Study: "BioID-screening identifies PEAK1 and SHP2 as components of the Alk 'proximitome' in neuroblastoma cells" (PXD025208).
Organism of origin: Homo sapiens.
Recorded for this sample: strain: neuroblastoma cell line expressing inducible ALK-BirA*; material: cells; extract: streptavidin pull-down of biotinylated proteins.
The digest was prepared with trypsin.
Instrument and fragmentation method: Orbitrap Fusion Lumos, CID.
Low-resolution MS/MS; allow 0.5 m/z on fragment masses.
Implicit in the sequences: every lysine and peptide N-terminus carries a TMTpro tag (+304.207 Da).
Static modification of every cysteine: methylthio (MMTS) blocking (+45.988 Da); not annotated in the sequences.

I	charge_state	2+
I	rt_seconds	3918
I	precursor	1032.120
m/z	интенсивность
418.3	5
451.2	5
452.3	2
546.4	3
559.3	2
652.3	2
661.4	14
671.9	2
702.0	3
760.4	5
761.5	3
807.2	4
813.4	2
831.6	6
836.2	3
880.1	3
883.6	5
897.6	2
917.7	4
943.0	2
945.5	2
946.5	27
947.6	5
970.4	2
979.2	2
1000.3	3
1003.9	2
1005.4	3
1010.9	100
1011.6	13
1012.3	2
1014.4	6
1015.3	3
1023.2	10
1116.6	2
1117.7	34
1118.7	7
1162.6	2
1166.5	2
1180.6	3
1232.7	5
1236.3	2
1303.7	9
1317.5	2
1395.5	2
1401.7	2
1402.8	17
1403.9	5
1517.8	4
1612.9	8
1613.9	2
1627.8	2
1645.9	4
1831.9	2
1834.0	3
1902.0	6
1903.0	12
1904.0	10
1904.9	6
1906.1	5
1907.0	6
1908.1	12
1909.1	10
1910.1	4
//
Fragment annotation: 1117.7 -> y4; 946.5 -> b6; 1402.8 -> y7; 661.4 -> b3; 1023.2 -> parent-H2O++; 1303.7 -> y6; 1612.9 -> b9; 1118.7 -> y4 M+1; 831.6 -> b5; 883.6 -> y2; 947.6 -> b6 M+1; 451.2 -> y1; 1232.7 -> y5; 1403.9 -> y7 M+1; 760.4 -> b4; 418.3 -> b1; 1645.9 -> y9; 1517.8 -> y8; 546.4 -> b2; 702.0 -> y7++; 1180.6 -> b8; 761.5 -> b4 M+1; 1627.8 -> y9-H2O; 1162.6 -> b8-H2O; 452.3 -> y1 M+1; 652.3 -> y6++; 1613.9 -> b9 M+1; 813.4 -> b5-H2O
Top hit: LQDVADSFKK
Estimated confidence: 99%
Other possibilities: nothing close
PTMs: only the fixed ones | Molecular formula: C75[13C]21H158N16[15N]6O26 | Matched intensity: 45% | Backbone bonds with an ion: 8 of 9 | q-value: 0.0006 | Neutral mass: 2062.225 Da | Order not shown by the fragments: S7-F8